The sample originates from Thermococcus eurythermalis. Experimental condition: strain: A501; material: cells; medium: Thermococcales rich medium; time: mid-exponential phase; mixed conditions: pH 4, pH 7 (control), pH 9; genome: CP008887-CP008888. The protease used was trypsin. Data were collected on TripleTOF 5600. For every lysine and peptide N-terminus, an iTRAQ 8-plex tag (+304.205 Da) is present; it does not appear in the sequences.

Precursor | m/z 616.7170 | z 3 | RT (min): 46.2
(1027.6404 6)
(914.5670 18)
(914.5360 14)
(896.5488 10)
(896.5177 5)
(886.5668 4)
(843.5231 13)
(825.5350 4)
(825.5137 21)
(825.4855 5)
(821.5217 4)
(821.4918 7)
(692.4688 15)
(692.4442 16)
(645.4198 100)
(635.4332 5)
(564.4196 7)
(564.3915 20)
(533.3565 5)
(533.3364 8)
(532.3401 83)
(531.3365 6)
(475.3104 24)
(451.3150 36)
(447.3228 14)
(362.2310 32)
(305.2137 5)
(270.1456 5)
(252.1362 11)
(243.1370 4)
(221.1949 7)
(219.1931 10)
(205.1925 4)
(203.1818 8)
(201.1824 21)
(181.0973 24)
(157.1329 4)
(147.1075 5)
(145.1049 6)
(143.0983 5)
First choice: GIGLPTALEGALK, 99%
Modifications: only the fixed ones | Monoisotopic mass: 1847.1342 Da | Intensity explained: 73% | Backbone bonds with an ion: 11 of 12 | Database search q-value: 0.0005 | Protein: Glutamine--fructose-6-phosphate aminotransferase [isomerizing] (glmS, A0A097QWA1) | Protein positions: 470-482 | Taxon: Thermococcus eurythermalis | Precursor neutral mass: 1847.129 Da
Identified fragments: 451.3150 = y_1, 564.3915 = y_2, 635.4332 = y_3, 692.4688 = y_4, 821.4918 = y_5, 362.2310 = b_1, 475.3104 = b_2, 532.3401 = b_3, 645.4198 = b_4, 843.5231 = b_6, 914.5670 = b_7, 1027.6404 = b_8, 825.5137 = b_6-H2O, 896.5488 = b_7-H2O, 447.3228 = a_2, 886.5668 = a_7, 243.1370 = internal LE, 252.1362 = internal PTA-H2O, 270.1456 = internal PTA, 305.2137 = cleaved tag, 533.3364 = b_3 iso1